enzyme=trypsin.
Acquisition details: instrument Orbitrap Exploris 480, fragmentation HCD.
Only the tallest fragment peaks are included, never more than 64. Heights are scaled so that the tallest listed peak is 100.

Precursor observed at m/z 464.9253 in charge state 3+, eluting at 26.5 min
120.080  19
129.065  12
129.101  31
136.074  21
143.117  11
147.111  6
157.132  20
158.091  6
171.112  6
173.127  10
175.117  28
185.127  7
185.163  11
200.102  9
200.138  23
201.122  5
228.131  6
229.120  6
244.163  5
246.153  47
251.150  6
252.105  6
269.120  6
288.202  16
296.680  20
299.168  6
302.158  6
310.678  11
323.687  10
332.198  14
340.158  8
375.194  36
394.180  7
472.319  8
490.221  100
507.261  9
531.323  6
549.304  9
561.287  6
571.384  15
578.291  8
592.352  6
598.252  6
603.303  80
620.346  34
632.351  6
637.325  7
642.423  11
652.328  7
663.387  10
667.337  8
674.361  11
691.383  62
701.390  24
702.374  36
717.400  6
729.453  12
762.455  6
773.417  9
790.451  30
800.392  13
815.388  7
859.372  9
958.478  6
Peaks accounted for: 175.117 y1+ +R; 246.153 y2+ +A; 375.194 y3+ +E; 490.221 y4+ +D; 603.303 y5+ +I; 302.158 y5++; 702.374 y6+ +V; 773.417 y7+ +A; 958.478 y9+ +NA; 185.127 b2+ +AL; 549.304 b5+ +LHN; 620.346 b6+ +A; 310.678 b6++; 691.383 b7+ +A; 790.451 b8+ +V; 158.091 y1-NH3+; 674.361 b7-NH3+; 157.132 a2+; 592.352 a6+; 663.387 a7+; 762.455 a8+; 143.117 int AV-CO; 171.112 int AV; 251.150 int LH; 252.105 int HN; 394.180 int HNAA
Rank 1: ALLHNAAVIDEAR
Match probability: 0.99
Formula: C60H101N19O19
Precursor error: +1.4 ppm
Explained intensity: 59%
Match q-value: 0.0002
Order not fixed by the main ion series: A1-L2, L3-H4